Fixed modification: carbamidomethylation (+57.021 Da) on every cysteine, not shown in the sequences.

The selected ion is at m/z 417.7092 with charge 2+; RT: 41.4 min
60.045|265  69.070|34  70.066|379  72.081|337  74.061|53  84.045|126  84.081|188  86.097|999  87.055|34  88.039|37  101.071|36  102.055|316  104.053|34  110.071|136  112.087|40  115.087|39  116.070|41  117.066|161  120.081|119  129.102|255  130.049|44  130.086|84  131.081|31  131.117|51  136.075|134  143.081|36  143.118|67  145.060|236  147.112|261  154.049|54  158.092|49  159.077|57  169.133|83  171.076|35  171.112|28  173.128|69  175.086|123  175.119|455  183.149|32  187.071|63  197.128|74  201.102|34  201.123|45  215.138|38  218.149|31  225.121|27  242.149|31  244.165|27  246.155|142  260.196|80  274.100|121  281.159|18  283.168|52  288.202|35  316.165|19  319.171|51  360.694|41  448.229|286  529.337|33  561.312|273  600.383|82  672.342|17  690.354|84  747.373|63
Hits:
1. SGEIW[+15.9949]AR (prob. 90%)
Modifications: oxidation on W5 | Theoretical neutral mass: 833.4032 Da | Matched intensity: 52% | Backbone bonds with an ion: 6 of 6 | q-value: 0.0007 | Precursor neutral mass: 833.404 Da
Peak labels:
y1 175.12
y2 246.16
y3 448.23
y4 561.31
y4++ 281.16
y5 690.35
y6 747.37
b2 145.06
b3 274.10
y1-NH3 158.09
y5-H2O 672.34
a1 60.05
a2 117.07
GE-CO internal 159.08
GE internal 187.07
IW[+15.9949] internal 316.17
imm(E-H2O) 84.05
imm(L/I) 86.10
imm(E) 102.06
imm(R-NH3) 112.09

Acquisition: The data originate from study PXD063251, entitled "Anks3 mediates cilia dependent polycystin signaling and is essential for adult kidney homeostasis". Sample source (organism): Mus musculus. The sample: strain: Pkd1 flox/flox; Pax8rtTA; TetOCre; material: primary kidney cell culture; extract: anti-Anks3 immunoprecipitate, 75 kDa gel band. Digestion of the proteins employed trypsin. Measurements were performed with Q Exactive Plus as the instrument.